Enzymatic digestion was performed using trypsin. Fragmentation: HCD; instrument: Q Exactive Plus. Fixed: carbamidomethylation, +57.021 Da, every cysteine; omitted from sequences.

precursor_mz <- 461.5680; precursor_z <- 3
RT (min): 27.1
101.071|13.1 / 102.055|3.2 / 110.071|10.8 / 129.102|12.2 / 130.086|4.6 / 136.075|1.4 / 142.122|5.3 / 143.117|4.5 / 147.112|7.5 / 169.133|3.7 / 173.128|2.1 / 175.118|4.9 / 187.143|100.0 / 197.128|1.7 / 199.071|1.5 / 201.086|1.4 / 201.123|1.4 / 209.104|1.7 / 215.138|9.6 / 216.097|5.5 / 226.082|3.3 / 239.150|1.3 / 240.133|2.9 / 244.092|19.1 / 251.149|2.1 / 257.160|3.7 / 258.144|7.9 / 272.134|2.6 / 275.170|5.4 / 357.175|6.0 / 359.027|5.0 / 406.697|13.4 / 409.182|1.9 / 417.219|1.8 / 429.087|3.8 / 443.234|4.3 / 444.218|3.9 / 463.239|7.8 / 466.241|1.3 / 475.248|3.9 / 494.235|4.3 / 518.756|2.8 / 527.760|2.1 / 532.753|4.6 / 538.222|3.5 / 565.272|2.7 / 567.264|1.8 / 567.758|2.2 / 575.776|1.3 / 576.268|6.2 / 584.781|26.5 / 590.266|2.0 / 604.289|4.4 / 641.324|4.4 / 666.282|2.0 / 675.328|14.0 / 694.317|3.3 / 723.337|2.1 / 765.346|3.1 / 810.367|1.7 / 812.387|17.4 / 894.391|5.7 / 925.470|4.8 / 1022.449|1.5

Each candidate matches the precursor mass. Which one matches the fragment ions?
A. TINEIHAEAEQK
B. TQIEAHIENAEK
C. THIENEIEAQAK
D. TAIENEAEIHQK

TINEIHAEAEQK (A). Count the b and y ions that match: 13 for A, 3 for B, 2 for C and 3 for D.

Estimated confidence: near certain, 99%
Fragment ions: 147.112 (y1), 275.170 (y2), 475.248 (y4), 604.289 (y5), 675.328 (y6), 812.387 (y7), 406.697 (y7²⁺), 925.470 (y8), 463.239 (y8²⁺), 527.760 (y9²⁺), 584.781 (y10²⁺), 641.324 (y11²⁺), 215.138 (b2), 129.102 (y1-H2O), 130.086 (y1-NH3), 257.160 (y2-H2O), 258.144 (y2-NH3), 518.756 (y9-H2O²⁺), 575.776 (y10-H2O²⁺), 576.268 (y10-NH3²⁺), 197.128 (b2-H2O), 187.143 (a2), 201.086 (internal AE), 209.104 (internal HA), 216.097 (internal NE-CO), 226.082 (internal NE-H2O), 244.092 (internal NE), 251.149 (internal IH), 357.175 (internal INE), 409.182 (internal HAEA), 494.235 (internal NEIH), 101.071 (Q immonium), 102.055 (E immonium), 110.071 (H immonium)